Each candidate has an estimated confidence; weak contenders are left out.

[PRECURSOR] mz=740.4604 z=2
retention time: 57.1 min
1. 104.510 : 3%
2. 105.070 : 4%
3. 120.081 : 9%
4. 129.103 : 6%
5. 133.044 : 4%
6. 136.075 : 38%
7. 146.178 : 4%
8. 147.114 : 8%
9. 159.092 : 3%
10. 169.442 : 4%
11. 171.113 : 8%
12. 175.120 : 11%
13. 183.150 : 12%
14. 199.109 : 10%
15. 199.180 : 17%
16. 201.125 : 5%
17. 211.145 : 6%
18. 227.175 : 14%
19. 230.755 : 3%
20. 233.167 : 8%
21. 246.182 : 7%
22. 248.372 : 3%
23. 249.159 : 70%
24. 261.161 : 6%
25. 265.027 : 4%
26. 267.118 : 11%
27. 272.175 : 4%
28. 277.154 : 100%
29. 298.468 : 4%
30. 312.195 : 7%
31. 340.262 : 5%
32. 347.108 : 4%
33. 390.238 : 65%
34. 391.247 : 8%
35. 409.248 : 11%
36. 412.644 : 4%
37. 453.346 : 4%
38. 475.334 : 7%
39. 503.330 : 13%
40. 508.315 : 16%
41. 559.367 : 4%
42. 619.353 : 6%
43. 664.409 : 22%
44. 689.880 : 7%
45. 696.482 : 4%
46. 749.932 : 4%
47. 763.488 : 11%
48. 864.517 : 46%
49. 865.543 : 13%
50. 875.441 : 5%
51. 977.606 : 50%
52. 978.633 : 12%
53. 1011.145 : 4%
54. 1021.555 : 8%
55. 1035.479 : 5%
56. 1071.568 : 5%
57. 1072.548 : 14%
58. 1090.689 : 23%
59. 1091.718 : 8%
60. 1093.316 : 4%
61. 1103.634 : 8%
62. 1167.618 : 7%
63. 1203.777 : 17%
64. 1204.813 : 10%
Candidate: LYLLITVGVVYVK, probability 99%
Calculated mass: 1478.9112 Da; Mass error: -3.4 ppm; Measured neutral mass: 1478.906 Da
Explained peaks:
* 147.114 = y1
* 246.182 = y2
* 409.248 = y3
* 508.315 = y4
* 664.409 = y6
* 864.517 = y8
* 977.606 = y9
* 1090.689 = y10
* 1203.777 = y11
* 277.154 = b2
* 390.238 = b3
* 503.330 = b4
* 129.103 = y1-H2O
* 249.159 = a2
* 199.180 = internal-LL-CO
* 201.125 = internal-TV
* 227.175 = internal-LL
* 340.262 = internal-LLI
* 136.075 = immonium Y

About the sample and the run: The sample comes from Homo sapiens. Proteins were cut into peptides with trypsin. Note that fragmentation was by HCD.